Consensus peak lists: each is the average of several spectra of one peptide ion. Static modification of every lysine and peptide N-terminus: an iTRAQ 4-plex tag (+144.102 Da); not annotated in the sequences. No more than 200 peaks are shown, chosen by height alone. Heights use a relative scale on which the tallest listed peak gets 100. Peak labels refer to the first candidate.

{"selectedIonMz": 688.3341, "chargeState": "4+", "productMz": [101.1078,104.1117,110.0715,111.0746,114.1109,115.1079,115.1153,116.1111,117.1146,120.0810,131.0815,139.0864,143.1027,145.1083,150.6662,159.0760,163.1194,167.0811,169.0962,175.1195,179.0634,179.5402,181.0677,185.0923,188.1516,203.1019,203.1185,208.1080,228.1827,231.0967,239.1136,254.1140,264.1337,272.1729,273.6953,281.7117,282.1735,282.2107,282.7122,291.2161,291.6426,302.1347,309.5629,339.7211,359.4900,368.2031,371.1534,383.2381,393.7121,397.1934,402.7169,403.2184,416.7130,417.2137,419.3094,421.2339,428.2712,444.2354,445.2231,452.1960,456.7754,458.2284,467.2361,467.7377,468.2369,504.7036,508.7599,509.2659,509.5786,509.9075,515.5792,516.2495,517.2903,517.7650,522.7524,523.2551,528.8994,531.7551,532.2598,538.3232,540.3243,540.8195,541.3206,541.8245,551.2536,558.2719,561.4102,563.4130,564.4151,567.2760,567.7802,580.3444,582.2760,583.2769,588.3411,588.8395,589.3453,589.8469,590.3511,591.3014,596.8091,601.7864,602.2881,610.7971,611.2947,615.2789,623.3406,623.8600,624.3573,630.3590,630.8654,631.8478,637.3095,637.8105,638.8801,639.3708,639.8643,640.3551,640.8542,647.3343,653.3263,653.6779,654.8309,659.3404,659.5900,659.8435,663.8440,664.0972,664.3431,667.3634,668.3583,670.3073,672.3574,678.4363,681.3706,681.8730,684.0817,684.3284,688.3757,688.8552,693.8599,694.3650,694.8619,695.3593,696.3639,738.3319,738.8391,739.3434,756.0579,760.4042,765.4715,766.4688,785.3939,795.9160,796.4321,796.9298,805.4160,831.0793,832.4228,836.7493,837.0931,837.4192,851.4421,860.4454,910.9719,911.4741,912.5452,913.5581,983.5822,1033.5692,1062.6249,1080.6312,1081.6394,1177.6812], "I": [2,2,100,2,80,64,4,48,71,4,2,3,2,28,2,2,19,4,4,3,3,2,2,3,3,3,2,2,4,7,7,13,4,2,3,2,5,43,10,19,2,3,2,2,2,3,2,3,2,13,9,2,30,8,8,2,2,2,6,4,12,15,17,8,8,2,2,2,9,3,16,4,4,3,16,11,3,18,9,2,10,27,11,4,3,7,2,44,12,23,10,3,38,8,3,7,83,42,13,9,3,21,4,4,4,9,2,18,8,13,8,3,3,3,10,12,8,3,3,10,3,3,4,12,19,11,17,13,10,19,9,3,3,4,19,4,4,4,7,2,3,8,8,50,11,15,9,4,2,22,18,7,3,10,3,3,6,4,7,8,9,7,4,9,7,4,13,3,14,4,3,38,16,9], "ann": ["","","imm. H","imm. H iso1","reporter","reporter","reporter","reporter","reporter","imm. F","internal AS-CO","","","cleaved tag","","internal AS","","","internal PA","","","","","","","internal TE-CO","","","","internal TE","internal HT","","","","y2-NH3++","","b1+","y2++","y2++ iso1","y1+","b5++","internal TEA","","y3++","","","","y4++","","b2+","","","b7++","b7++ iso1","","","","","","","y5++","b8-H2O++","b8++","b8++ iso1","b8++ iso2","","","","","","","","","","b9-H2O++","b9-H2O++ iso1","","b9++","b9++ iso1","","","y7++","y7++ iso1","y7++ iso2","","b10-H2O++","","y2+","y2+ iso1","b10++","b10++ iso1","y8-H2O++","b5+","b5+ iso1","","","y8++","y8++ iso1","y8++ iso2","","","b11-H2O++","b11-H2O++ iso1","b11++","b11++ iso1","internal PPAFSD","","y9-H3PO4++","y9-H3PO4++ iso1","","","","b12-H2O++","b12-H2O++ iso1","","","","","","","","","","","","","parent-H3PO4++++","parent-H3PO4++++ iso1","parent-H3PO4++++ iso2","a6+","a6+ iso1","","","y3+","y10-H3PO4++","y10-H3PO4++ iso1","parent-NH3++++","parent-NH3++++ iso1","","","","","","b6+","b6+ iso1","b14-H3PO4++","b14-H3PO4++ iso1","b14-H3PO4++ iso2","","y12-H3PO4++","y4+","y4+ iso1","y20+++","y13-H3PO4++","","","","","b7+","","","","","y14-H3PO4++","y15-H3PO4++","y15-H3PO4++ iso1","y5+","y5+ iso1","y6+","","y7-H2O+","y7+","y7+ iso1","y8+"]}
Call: HDAGGIHTEASADS(ph)PPAFSDKK
Probability: 95%
Mods: phosphorylation on S14
Molecular formula: C107[13C]9H181N31[15N]3O41P
Explained intensity: 77%
Order taken from the database: A3-G5, A12-S14

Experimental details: The sample was obtained from Mus musculus. Fragmentation | HCD.